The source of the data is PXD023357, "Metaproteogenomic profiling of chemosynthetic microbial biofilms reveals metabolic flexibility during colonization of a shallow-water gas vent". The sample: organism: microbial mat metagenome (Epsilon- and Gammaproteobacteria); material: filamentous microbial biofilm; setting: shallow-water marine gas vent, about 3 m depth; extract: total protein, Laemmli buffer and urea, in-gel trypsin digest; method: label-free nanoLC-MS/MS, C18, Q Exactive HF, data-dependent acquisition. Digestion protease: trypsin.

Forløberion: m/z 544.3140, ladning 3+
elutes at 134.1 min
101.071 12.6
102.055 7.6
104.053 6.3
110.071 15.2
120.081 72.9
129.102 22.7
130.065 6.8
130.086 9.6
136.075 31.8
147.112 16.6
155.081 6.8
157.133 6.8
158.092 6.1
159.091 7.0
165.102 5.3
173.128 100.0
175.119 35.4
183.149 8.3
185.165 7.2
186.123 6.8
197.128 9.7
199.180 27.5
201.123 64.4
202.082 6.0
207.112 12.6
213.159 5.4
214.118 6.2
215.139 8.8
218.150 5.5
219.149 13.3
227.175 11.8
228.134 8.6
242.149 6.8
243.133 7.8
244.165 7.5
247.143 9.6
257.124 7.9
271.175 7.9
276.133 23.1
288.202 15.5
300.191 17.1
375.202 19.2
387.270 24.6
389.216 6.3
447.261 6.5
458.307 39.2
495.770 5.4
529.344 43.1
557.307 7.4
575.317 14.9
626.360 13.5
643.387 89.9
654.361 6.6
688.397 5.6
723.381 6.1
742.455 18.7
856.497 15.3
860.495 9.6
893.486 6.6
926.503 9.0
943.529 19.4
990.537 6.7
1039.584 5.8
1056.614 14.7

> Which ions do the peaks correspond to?
173.128,a2+
643.387,y6+
120.081,imm(F)
201.123,b2+
529.344,y5+
458.307,y4+
175.119,y1+
387.270,y3+
276.133,int. FQ
943.529,y9+
375.202,int. VFQ
742.455,y7+
300.191,b3+
288.202,y2+
856.497,y8+
575.317,b5+
1056.614,y10+
626.360,y6-NH3+
219.149,int. VF-CO
101.071,imm(Q)
247.143,int. VF
926.503,y9-NH3+
271.175,y2-NH3+
257.124,int. NAA
557.307,b5-H2O+
185.165,int. VI-CO
186.123,int. NV-CO
242.149,int. QL
447.261,b4+
389.216,int. FQL
214.118,int. NV
158.092,y1-NH3+
202.082,int. SN
1039.584,y10-NH3+
688.397,b6+
213.159,int. VI

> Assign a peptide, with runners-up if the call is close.
TVVFQLSNVNAAVIR
Estimated confidence: high
Competing matches: none

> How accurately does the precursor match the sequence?
Error in ppm: 0.0 (calculated m/z 544.3140).